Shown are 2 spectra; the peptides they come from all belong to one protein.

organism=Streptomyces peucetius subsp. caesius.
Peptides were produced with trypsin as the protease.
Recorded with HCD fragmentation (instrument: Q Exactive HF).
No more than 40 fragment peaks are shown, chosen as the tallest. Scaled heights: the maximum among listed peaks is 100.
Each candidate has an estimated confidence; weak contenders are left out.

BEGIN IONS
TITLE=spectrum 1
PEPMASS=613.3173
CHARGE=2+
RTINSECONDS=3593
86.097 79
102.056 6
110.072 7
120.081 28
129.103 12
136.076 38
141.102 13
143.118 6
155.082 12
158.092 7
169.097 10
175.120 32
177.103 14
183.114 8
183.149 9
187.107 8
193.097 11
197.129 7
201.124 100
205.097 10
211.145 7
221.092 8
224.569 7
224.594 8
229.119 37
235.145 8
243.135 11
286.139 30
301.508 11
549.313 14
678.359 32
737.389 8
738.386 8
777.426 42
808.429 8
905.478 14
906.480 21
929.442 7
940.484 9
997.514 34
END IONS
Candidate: DLGYVENFLR
Confidence: 0.99
Alternatives: n/a
Identified fragments:
  86.097 L/I immonium
  102.056 E immonium
  120.081 F immonium
  136.076 Y immonium
  158.092 y1-NH3
  175.120 y1
  193.097 internal GY-CO
  201.124 a2
  221.092 internal GY
  229.119 b2
  286.139 b3
  549.313 y4
  678.359 y5
  777.426 y6
  940.484 y7
  997.514 y8

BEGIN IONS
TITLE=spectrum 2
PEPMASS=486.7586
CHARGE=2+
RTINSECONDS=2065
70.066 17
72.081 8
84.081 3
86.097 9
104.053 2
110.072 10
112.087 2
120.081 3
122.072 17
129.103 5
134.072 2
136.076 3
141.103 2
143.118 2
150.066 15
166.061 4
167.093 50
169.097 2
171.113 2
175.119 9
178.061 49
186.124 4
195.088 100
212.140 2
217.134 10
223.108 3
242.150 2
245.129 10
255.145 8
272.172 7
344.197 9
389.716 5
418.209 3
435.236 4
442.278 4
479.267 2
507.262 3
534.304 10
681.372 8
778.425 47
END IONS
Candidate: GHPFVYPR
Confidence: 0.99
Alternatives: n/a
Identified fragments:
  70.066 P immonium
  72.081 V immonium
  110.072 H immonium
  112.087 R-NH3 immonium
  120.081 F immonium
  136.076 Y immonium
  167.093 a2
  175.119 y1
  195.088 b2
  217.134 internal PF-CO
  245.129 internal PF
  255.145 y2-NH3
  272.172 y2
  344.197 internal PFV
  389.716 y6 2+
  418.209 y3-NH3
  435.236 y3
  507.262 internal PFVY
  534.304 y4
  681.372 y5
  778.425 y6

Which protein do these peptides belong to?
Citrate synthase (OGH68_12335, A0ABY6I8L1).

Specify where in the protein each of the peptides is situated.
GHPFVYPR (182-189), DLGYVENFLR (191-200).

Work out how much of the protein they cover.
Coverage by residue: 18 of 429 (4%).